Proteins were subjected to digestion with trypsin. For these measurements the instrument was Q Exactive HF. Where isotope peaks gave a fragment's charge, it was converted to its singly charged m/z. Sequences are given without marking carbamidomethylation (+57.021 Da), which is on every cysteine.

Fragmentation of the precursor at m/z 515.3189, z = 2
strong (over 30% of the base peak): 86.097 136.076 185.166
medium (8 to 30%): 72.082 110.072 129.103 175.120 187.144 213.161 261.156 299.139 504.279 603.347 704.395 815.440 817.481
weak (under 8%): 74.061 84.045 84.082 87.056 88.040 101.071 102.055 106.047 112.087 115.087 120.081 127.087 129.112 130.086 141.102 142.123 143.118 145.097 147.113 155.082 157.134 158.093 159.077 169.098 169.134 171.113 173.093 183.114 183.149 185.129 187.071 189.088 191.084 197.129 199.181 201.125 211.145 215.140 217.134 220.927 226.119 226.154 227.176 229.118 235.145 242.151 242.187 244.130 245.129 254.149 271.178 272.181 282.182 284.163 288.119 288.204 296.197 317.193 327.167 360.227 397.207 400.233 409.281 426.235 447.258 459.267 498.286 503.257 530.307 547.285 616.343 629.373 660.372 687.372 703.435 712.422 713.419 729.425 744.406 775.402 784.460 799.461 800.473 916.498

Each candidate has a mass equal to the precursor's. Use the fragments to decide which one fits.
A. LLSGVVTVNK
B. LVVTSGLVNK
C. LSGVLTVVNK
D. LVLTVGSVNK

Which one? D, LVLTVGSVNK.

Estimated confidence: confident
Ions assigned:
86.097 → immonium L/I
185.166 → a2
72.082 → immonium V
213.161 → b2
817.481 → y8
129.103 → y1-H2O
704.395 → y7
603.347 → y6
504.279 → y5
187.144 → internal-LT-CO
261.156 → y2
197.129 → internal-LT-H2O
147.113 → y1
84.082 → immonium K-NH3
215.140 → internal-LT
130.086 → y1-NH3
244.130 → y2-NH3
74.061 → immonium T
360.227 → y3
201.125 → internal-TV
409.281 → b4-H2O
183.114 → internal-TV-H2O
87.056 → immonium N
447.258 → y4
687.372 → y7-NH3